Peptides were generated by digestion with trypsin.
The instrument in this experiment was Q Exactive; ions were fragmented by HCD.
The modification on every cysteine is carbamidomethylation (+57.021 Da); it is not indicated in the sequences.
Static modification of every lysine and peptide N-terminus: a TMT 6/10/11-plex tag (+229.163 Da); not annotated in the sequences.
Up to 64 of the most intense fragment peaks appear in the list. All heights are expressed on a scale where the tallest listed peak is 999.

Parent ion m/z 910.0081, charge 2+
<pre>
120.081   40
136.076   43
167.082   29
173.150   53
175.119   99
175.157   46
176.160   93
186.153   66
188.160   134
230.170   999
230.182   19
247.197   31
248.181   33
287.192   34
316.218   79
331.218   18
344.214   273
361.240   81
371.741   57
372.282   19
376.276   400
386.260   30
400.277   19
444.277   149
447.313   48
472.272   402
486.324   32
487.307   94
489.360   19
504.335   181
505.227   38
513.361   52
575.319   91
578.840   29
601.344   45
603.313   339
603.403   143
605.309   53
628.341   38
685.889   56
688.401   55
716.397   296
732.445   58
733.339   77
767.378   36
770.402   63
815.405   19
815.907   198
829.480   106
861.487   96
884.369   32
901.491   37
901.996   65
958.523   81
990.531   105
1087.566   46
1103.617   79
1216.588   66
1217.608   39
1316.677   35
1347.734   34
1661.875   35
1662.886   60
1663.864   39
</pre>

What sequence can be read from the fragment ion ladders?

In neutral form, the 2+ precursor at m/z 910.0081 has a mass of 1818.002 Da.

We read the y series from the C-terminus, starting from water plus a proton (19.018):
y1 376.276: +357.258 = K(+229.16)
y2 504.335: +128.059 = Q
y3 603.403: +99.068 = V
y4 732.445: +129.042 = E
y5 861.487: +129.042 = E
y6 990.531: +129.044 = E
y7 1103.617: +113.086 = L/I
y9 1347.734: +244.117 = possibly F + P, or L/I + M
Gap from the last y ion to MH+: 471.27 = possibly E + L/I, or N + Q, after taking off the terminal +229.16

b series, read from the N-terminus, starting from a proton (1.007):
b1 344.214: +343.207 = N with the terminal +229.16
b2 472.272: +128.058 = Q
b3 603.313: +131.041 = M
b4 716.397: +113.084 = L/I
b5 829.480: +113.083 = L/I
b6 958.523: +129.043 = E
b7 1087.566: +129.043 = E

We match the spectrum to NQMLIEEEVQK, calculated mass 1817.996 Da. Telling L from I takes more than these masses.

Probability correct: 0.99
Assignments:
whole tag	230.170
b2	472.272
y1	376.276
b3	603.313
b4	716.397
b1	344.214
y2	504.335
a2	444.277
y3	603.403
b5	829.480
y6	990.531
y5	861.487
y2-NH3	487.307
a3	575.319
b6	958.523
a1	316.218
y7	1103.617
p-NH3++ 13C	901.996
y4	732.445
a4	688.401
b7	1087.566
p-NH3++	901.491
y9	1347.734
y2-H2O	486.324